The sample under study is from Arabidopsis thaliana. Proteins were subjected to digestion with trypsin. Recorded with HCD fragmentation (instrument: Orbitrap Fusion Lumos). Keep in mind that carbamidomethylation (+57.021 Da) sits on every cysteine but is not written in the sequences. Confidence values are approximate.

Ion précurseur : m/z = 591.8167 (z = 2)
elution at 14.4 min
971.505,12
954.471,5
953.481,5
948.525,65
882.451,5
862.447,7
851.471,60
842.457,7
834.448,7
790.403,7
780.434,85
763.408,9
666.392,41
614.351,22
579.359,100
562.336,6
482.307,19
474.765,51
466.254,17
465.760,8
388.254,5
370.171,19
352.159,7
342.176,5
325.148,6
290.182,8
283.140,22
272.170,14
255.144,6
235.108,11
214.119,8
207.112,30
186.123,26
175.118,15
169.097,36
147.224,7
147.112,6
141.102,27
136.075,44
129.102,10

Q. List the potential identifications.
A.
1. YAPANSPPLPR (0.99)

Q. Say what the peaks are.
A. 175.118 y1, 272.170 y2, 482.307 y4, 579.359 y5, 290.182 y5++, 666.392 y6, 780.434 y7, 851.471 y8, 948.525 y9, 474.765 y9++, 235.108 b2, 255.144 y2-NH3, 562.336 y5-NH3, 763.408 y7-NH3, 834.448 y8-NH3, 465.760 y9-H2O++, 466.254 y9-NH3++, 207.112 a2, 141.102 internal AP-CO, 169.097 internal AP, 283.140 internal PAN, 370.171 internal PANS, 136.075 Y immonium

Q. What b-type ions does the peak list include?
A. b2.

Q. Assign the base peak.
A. m/z 579.359 is y5: the last 5 residues (PPLPR), charge 1+.

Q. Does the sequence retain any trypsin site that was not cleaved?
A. None were missed.

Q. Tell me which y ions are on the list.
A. y1, y2, y4, y5, y6, y7, y8 and y9.